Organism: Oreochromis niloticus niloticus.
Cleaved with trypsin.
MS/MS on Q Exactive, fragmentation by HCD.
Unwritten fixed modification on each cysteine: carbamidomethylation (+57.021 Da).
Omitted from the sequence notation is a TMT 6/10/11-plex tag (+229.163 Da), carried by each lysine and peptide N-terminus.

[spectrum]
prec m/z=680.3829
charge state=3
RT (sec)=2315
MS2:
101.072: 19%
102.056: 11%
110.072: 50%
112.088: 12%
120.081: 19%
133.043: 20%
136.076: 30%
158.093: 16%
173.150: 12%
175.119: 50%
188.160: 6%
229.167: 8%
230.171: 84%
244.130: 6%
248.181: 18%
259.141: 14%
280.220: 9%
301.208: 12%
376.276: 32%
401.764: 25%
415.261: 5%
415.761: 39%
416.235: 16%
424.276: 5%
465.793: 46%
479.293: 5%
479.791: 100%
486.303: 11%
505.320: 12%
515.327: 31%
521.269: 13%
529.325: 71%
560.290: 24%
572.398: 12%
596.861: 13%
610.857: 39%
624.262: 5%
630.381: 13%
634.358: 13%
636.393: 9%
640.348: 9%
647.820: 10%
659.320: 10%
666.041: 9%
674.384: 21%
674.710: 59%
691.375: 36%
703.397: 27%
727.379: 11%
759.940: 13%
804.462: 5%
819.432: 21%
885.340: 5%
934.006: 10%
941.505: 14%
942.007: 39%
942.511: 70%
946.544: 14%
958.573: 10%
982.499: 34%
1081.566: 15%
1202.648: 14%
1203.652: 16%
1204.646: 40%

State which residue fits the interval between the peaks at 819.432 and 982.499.
Difference 163.067, in line with tyrosine (Y) (residue mass 163.063).

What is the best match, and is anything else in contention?
KNEQVYQGLSSATR (almost certain, 99%)

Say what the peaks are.
ion	m/z
b4²⁺	479.791
intact tag	230.171
b5²⁺	529.325
prec-NH3³⁺	674.710
y1	175.119
b6²⁺	610.857
b3²⁺	415.761
y7	691.375
y9	982.499
Y immonium	136.076
b8²⁺	703.397
prec-H2O³⁺	674.384
y8	819.432
Q immonium	101.072
y1-NH3	158.093
y10	1081.566
y2-NH3	259.141
y5	521.269
y6	634.358
b9²⁺	759.940
R-NH3 immonium	112.088
E immonium	102.056
b4	958.573

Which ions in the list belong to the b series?
b3, b4, b5, b6, b8 and b9.

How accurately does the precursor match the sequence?
A theoretical m/z of 680.3810 puts the error at +2.7 ppm.

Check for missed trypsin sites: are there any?
1 (after K1).

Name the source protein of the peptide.
T-cell surface glycoprotein CD3 zeta chain (cd247, I3JR30), residues 123 to 136.